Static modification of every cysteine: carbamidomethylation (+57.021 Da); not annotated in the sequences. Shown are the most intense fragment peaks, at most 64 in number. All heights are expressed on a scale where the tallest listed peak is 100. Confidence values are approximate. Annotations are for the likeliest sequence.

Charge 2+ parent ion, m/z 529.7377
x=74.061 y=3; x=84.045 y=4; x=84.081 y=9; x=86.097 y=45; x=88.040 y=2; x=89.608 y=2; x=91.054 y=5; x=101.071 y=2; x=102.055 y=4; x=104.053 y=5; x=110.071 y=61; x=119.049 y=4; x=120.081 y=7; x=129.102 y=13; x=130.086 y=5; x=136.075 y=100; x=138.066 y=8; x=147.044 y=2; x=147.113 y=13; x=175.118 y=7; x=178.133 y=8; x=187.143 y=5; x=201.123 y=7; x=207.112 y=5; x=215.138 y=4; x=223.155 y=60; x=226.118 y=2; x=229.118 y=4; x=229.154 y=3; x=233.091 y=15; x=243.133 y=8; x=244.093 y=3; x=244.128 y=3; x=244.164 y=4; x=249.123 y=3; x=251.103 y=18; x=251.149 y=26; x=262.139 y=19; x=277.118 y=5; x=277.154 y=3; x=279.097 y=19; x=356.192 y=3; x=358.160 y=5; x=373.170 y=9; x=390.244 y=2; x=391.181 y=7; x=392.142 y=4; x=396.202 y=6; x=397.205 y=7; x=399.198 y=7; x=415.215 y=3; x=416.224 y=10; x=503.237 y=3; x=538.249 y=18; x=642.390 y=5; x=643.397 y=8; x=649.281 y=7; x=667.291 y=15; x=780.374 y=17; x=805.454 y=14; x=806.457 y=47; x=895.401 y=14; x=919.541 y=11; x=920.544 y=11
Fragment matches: y1 +K 147.113; y2 +D 262.139; y3 +E 391.181; y4 +F 538.249; y5 +E 667.291; y6 +I 780.374; y7 +D 895.401; b2 +YD 279.097; y1-H2O 129.102; y1-NH3 130.086; y2-H2O 244.128; y3-H2O 373.170; y5-H2O 649.281; a2 251.103; DI-CO internal 201.123; IE-CO internal 215.138; DI internal 229.118; IE internal 243.133; EF-CO internal 249.123; EF internal 277.118; DIE internal 358.160; FED internal 392.142; Imm-E-H2O 84.045; Imm-K-NH3 84.081; Imm-L/I 86.097; Imm-D 88.040; Imm-E 102.055; Imm-F 120.081; Imm-Y 136.075
Best match: YDIEFEDK
Match probability: 0.99
Modified residues: none
Elemental formula: C48H67N9O18
Monoisotopic mass: 1057.4604 Da
Precursor error: +0.4 ppm
Share of listed intensity explained: 51%
Bonds covered: 7 of 7
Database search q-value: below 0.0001
Source protein: Neural cell adhesion molecule L1 (L1cam, P11627)
Protein positions: 647-654
Organism: Mus musculus

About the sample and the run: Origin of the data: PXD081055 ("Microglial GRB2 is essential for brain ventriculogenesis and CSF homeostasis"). Sample: Mus musculus. Sample details: material: whole brain; genotype: microglia-specific Grb2 knockout (Cx3cr1-Cre Grb2 fl/fl); health: hydrocephalus. The protease here was trypsin. Data were collected with HCD fragmentation on Q Exactive Plus.